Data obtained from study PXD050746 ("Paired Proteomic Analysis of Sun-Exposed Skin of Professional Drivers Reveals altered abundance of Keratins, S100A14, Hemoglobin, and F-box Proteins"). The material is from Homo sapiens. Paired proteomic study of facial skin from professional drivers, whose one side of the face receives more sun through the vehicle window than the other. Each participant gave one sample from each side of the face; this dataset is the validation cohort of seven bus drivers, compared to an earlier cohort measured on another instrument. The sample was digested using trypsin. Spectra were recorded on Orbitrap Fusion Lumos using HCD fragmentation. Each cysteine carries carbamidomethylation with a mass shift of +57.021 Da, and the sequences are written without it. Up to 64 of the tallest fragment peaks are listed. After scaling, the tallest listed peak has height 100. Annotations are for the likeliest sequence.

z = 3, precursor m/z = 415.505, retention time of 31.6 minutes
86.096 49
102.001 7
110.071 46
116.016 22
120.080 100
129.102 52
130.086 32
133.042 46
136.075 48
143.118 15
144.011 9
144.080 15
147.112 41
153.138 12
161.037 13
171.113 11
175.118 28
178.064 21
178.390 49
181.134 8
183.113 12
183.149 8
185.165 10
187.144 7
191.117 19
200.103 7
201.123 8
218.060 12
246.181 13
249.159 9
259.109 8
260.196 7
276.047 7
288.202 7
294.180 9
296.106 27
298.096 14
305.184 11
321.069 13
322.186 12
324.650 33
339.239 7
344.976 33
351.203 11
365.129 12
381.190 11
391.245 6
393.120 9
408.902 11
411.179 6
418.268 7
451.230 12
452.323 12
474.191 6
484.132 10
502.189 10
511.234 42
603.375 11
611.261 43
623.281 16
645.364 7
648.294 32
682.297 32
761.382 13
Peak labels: 86.10 imm. L/I, 110.07 imm. H, 120.08 imm. F, 129.10 y1-H2O, 130.09 y1-NH3, 133.04 a1, 136.08 imm. Y, 147.11 y1, 218.06 internal CG, 294.18 y2, 298.10 internal HC, 321.07 b2, 324.65 y5²⁺, 351.20 y3, 365.13 internal CGF, 381.19 y6²⁺, 411.18 internal LHC, 484.13 b3, 502.19 internal HCGF, 511.23 y4, 648.29 y5, 761.38 y6
Candidate sequences:
1. CCYLHCGFK (99%)
Elemental formula: C53H77N15O14S3; Monoisotopic mass: 1243.4937 Da; Matched intensity: 52%; Cleavages seen: 7 of 8; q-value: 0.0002; From protein: WAP four-disulfide core domain protein 12 (WFDC12, Q8WWY7); Location: 61-69; Observed mass: 1243.493 Da